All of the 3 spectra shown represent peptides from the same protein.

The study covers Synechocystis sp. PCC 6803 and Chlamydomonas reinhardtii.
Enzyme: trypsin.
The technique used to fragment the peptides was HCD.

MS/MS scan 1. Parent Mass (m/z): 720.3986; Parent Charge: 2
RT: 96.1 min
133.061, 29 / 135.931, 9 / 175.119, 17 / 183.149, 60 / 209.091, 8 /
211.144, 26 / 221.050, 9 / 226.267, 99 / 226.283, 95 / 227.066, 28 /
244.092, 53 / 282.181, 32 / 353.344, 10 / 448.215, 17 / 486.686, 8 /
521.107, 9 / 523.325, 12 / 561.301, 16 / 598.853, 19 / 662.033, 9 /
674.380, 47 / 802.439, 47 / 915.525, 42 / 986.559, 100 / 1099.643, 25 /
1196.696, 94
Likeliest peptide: DQPIALQLLGSER [near certain]
Peaks accounted for: 175.12 is y1, 448.22 is y4, 561.30 is y5, 674.38 is y6, 802.44 is y7, 915.53 is y8, 986.56 is y9, 1099.64 is y10, 1196.70 is y11, 598.85 is y11++, 244.09 is b2, 227.07 is b2-NH3, 183.15 is internal-PI-CO, 211.14 is internal-PI, 282.18 is internal-PIA, 523.33 is internal-PIALQ

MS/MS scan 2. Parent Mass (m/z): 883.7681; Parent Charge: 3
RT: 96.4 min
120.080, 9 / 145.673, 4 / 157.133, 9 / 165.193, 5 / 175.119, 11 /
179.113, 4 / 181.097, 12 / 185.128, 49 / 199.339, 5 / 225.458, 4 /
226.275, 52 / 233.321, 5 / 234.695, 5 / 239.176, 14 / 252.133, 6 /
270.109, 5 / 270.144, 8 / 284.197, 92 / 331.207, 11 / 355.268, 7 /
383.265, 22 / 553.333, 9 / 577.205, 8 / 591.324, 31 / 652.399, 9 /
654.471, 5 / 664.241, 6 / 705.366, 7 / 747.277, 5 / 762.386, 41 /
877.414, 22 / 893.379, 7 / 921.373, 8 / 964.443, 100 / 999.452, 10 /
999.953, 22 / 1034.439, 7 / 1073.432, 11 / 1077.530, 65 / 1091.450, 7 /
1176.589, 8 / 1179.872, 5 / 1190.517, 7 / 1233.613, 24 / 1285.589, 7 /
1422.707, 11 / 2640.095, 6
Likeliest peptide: ALVVPTAPGDC[Carbamidomethyl]FSTGVISDGNPYGVR [near certain]
Peaks accounted for: 175.12 is y1, 331.21 is y3, 591.32 is y5, 705.37 is y6, 762.39 is y7, 877.41 is y8, 964.44 is y9, 1077.53 is y10, 1176.59 is y11, 1233.61 is y12, 999.45 is y19++, 185.13 is b2, 284.20 is b3, 383.27 is b4, 652.40 is b7, 157.13 is a2, 355.27 is a4, 252.13 is internal-PTA-H2O, 270.11 is internal-PGD, 270.14 is internal-PTA, 577.21 is internal-PGDC[Carbamidomethyl]F, 664.24 is internal-PGDC[Carbamidomethyl]FS, 120.08 is imm F, 999.95 is y19++ isotope

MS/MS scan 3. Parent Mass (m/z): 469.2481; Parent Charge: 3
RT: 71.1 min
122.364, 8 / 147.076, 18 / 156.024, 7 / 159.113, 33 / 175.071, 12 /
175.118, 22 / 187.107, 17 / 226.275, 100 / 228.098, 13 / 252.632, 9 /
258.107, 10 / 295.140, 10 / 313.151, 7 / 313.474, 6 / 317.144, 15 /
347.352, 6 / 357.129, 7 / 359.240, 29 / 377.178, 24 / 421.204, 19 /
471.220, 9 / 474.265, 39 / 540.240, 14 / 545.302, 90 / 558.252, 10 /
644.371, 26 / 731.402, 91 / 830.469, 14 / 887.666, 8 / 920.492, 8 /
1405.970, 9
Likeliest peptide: SSAASTAVSVADAIR [near certain]
Peaks accounted for: 175.12 is y1, 359.24 is y3, 474.27 is y4, 545.30 is y5, 644.37 is y6, 731.40 is y7, 830.47 is y8, 175.07 is b2, 317.14 is b4, 228.10 is b3-H2O, 558.25 is b7-H2O, 147.08 is a2, 159.11 is internal-VS-CO, 187.11 is internal-VS, 258.11 is internal-ADA

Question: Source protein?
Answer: malate dehydrogenase (NADP(+)) (NADP-mdh, Q9FNS5, Chlamydomonas reinhardtii).

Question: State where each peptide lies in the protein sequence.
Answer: DQPIALQLLGSER (99-111), SSAASTAVSVADAIR (303-317), ALVVPTAPGDCFSTGVISDGNPYGVR (318-343).

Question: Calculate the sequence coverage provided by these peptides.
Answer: The coverage comes to 54 of 415 residues, or 13%.